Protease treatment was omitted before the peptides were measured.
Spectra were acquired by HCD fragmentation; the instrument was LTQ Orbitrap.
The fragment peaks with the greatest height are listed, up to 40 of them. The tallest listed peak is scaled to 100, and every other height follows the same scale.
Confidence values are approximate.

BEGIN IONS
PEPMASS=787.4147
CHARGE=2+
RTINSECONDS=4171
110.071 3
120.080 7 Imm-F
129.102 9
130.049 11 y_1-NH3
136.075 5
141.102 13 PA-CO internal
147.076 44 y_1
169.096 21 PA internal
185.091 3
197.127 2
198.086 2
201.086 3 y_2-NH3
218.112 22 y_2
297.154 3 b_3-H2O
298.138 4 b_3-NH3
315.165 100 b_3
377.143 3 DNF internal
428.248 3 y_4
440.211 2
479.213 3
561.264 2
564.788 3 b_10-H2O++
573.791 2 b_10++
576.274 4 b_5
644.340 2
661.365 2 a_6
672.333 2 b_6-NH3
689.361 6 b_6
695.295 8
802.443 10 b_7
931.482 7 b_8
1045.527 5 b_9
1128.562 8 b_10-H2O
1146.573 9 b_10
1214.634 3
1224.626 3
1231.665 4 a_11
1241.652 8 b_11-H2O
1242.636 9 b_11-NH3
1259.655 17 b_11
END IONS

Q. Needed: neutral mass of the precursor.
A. The m/z less the proton mass (1.00728), all multiplied by 2, is 1572.815 Da.

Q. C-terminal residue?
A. Glutamine, Q.

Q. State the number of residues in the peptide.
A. 14 amino acid residues.

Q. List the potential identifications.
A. KADNFLLENTLPAQ
Est. probability: 99%

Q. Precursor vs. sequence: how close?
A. The theoretical m/z is 787.4147, which gives an error of 0.0 ppm.